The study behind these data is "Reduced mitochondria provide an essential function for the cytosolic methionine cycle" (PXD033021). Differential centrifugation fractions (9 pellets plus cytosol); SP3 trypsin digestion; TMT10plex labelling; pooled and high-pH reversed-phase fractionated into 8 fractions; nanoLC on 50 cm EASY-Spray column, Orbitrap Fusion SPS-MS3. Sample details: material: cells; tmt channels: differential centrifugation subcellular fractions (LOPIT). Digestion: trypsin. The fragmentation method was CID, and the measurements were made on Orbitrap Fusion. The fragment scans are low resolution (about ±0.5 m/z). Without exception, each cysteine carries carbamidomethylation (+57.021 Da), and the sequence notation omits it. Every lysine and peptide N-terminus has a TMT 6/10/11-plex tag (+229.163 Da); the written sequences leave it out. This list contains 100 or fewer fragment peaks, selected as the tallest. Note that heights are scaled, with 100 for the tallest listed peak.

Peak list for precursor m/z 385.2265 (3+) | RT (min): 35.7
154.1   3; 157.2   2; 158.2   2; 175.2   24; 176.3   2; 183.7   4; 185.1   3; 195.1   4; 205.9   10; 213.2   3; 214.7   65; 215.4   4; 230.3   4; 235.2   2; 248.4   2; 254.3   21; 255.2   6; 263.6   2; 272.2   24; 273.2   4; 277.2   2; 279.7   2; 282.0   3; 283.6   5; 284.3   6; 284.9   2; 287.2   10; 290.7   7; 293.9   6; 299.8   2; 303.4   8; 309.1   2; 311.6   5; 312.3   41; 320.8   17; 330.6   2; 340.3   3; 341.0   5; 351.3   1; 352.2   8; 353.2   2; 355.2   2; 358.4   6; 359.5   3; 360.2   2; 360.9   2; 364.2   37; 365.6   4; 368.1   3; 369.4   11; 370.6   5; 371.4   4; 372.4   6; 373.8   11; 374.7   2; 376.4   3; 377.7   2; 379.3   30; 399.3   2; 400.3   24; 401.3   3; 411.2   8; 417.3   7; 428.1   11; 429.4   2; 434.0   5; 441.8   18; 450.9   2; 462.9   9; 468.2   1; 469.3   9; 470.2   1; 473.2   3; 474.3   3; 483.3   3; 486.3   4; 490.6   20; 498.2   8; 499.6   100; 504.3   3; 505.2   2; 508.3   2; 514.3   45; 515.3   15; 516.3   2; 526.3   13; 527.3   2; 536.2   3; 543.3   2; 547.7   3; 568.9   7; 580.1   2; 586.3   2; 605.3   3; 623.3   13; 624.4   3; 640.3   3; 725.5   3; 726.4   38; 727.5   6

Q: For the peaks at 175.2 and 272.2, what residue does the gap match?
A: The residue mass of proline (P) is 97.1, which matches the gap of 97.0.

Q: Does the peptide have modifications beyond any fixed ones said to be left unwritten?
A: None to report.

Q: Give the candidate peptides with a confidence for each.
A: GLNPDRPR (99%)

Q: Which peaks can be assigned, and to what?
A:
m/z 175.2: y1
m/z 214.7: y3++
m/z 254.3: y2-H2O
m/z 272.2: y2
m/z 287.2: b1
m/z 320.8: y5++
m/z 364.2: b5++
m/z 379.3: parent-H2O+++
m/z 400.3: b2
m/z 401.3: b2 M+1
m/z 441.8: b6++
m/z 486.3: a3
m/z 490.6: b7++
m/z 514.3: b3
m/z 515.3: b3 M+1
m/z 526.3: y4-NH3
m/z 527.3: y4-NH3 M+1
m/z 726.4: b5
m/z 727.5: b5 M+1

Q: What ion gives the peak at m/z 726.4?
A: m/z 726.4 is assigned as b5, that is, the first 5 residues (GLNPD), charge 1+.

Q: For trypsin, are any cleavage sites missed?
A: It has none.

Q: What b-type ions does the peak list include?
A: b1, b2, b3, b5, b6 and b7.

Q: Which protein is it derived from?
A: glutamine--fructose-6-phosphate transaminase (isomerizing) (PAPYR_7216, A0ABQ8UDD4), residues 609 to 616.